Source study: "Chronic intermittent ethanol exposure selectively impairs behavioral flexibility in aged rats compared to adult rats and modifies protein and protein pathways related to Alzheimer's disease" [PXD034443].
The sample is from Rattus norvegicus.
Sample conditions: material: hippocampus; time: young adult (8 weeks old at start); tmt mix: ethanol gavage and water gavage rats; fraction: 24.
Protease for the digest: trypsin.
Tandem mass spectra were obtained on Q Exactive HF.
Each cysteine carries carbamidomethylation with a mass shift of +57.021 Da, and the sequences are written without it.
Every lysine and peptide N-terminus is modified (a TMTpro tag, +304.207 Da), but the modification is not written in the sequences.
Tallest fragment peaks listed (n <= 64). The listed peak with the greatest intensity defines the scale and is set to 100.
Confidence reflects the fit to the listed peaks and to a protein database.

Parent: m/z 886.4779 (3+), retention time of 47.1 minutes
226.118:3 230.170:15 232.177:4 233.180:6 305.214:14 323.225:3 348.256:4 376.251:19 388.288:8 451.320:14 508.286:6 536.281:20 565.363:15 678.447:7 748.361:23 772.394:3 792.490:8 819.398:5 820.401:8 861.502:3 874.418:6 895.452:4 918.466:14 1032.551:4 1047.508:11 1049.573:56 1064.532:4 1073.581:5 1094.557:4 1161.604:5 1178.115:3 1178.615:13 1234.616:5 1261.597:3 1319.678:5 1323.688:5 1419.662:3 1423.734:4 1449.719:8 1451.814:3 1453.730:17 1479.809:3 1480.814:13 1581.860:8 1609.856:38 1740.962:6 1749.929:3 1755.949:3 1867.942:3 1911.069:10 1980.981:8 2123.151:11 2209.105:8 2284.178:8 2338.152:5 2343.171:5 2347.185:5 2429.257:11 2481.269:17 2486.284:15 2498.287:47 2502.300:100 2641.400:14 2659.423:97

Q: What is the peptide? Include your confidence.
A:
1) ACPDAVEKEPCNLNK - 99%

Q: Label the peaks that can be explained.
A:
| m/z | ion |
|---|---|
| 451.320 | y1+ |
| 565.363 | y2+ |
| 678.447 | y3+ |
| 792.490 | y4+ |
| 1049.573 | y6+ |
| 1178.615 | y7+ |
| 376.251 | b1+ |
| 536.281 | b2+ |
| 748.361 | b4+ |
| 819.398 | b5+ |
| 918.466 | b6+ |
| 1047.508 | b7+ |
| 1479.809 | b8+ |
| 1032.551 | y6-NH3+ |
| 348.256 | a1+ |
| 508.286 | a2+ |
| 1451.814 | a8+ |
| 305.214 | whole tag |

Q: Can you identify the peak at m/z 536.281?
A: It is b2+ at m/z 536.281: the first 2 residues (AC), charge 1+.

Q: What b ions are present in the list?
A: b1, b2, b4, b5, b6, b7 and b8.

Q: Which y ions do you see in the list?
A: y1, y2, y3, y4, y6 and y7.